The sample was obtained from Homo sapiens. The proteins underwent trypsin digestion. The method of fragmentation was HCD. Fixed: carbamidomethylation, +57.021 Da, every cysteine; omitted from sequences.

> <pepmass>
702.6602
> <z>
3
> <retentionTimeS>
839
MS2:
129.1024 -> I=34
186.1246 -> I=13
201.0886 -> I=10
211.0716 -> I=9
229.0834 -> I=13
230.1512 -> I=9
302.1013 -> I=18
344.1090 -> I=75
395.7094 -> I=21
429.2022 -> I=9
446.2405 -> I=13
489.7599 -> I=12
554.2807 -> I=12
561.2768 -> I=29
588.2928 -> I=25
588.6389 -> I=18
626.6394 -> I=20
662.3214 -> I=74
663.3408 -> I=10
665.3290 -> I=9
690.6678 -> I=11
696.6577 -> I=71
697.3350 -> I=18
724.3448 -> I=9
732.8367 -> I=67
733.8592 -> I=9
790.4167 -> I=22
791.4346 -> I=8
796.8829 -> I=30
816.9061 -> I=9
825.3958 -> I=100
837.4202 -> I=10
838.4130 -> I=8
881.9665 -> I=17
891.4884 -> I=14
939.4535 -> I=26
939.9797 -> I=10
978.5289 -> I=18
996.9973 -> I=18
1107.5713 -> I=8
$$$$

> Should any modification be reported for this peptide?
Affirmative: acetylation on the N-terminus.

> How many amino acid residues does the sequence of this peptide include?
A total of 21 residues.

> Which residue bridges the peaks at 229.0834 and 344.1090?
Difference 115.0256, in line with aspartate (D) (residue mass 115.0269).

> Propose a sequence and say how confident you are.
[Acetyl]-ADDLGKGGNEESTKTGNAGSR
P(correct): 99%

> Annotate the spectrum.
825.40 = y17^2; 344.11 = b3; 662.32 = y7; 696.66 = parent-H2O^3; 732.84 = y15^2; 796.88 = y16^2; 561.28 = y6; 939.45 = y19^2; 588.29 = y18^3; 790.42 = y8; 395.71 = y8^2; 626.64 = y19^3; 446.24 = y9^2; 229.08 = b2; 186.12 = int GK; 554.28 = y11^2; 489.76 = y10^2; 201.09 = a2; 230.15 = int TK; 211.07 = b2-H2O